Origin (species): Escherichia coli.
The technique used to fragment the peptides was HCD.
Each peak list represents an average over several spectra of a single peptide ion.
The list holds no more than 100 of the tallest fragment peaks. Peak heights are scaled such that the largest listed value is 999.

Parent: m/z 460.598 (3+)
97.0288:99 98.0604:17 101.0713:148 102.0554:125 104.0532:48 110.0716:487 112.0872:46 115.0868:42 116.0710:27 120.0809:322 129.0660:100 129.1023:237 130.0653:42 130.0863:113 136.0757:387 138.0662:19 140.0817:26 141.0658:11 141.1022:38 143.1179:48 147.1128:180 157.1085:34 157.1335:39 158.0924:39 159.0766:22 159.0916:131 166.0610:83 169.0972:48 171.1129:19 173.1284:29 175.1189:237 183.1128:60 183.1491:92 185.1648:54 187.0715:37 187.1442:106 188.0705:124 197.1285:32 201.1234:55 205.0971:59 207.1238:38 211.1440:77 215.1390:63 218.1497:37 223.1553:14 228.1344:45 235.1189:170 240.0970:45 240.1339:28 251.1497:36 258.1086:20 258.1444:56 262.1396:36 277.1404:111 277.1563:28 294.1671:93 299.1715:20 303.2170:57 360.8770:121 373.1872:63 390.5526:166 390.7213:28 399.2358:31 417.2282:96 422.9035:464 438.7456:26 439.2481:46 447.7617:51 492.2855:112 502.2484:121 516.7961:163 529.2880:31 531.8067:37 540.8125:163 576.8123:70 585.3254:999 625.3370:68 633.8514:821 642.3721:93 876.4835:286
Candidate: LPHRPHLRPAW
Reliability: 0.99
PTMs: none
Elemental formula: C65H98N22O12
Theoretical neutral mass: 1378.7735 Da
Order taken from the database: P5-H6, P9-A10
Fragment annotation: imm. H = 110.0716, imm. R-NH3 = 112.0872, imm. W = 159.0916, a2 = 183.1491, y1 = 205.0971, b2 = 211.1440, y3 = 373.1872, y9(3+) = 390.5526, y10(3+) = 422.9035, y7(2+) = 438.7456, y8(2+) = 516.7961, y4 = 529.2880, y9-NH3(2+) = 576.8123, y9(2+) = 585.3254, internal PHRPH = 625.3370, y10(2+) = 633.8514, y5 = 642.3721, y7 = 876.4835